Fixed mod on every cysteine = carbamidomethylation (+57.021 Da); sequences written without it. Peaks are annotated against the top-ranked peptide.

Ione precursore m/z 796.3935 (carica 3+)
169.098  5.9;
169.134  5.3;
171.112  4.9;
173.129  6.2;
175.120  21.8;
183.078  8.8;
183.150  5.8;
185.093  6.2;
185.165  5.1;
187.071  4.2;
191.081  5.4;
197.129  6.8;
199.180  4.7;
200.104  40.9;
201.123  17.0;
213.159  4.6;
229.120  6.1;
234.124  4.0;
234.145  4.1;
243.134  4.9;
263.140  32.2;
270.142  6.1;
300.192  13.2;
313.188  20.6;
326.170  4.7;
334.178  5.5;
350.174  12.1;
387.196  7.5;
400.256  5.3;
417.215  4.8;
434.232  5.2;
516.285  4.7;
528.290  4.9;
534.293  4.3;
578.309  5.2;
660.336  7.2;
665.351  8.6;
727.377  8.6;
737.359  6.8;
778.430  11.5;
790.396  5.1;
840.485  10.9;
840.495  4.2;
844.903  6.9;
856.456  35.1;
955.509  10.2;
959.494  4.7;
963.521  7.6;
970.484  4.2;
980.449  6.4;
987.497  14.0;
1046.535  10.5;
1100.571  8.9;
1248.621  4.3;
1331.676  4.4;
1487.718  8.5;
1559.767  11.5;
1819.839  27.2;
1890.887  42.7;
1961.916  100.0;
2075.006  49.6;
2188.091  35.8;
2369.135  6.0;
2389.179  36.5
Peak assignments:
y1 175.12
y4 528.29
y7 840.49
y8 955.51
y14 1559.77
y15^2+ 844.90
y16 1819.84
y17 1890.89
y18 1961.92
y19 2075.01
y20 2188.09
b2 200.10
b3 313.19
b2-NH3 183.08
parent-H2O^3+ 790.40
VP-CO internal 169.13
VP internal 197.13
Candidate: AQLIAAMEAAFAEDDGRVPQQR 99%
Modifications: none; Theoretical neutral mass: 2386.1699 Da; Matched intensity: 51%; Bond coverage: 11 of 21; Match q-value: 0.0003; From protein: DUF5667 domain-containing protein (SRIMR7_21440, A0ABY3Z8D5); Protein's organism: Streptomyces rimosus; Stretches of unproven order: A1-Q2, A9-D14, G16-V18, P19-Q21

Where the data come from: The origin of the sample is Streptomyces rimosus subsp. rimosus. Conditions of this sample: material: cells. The peptides result from digestion with trypsin. Spectra from Q Exactive HF. Processing: isotope clusters collapsed and converted to charge 1; other peaks left as measured.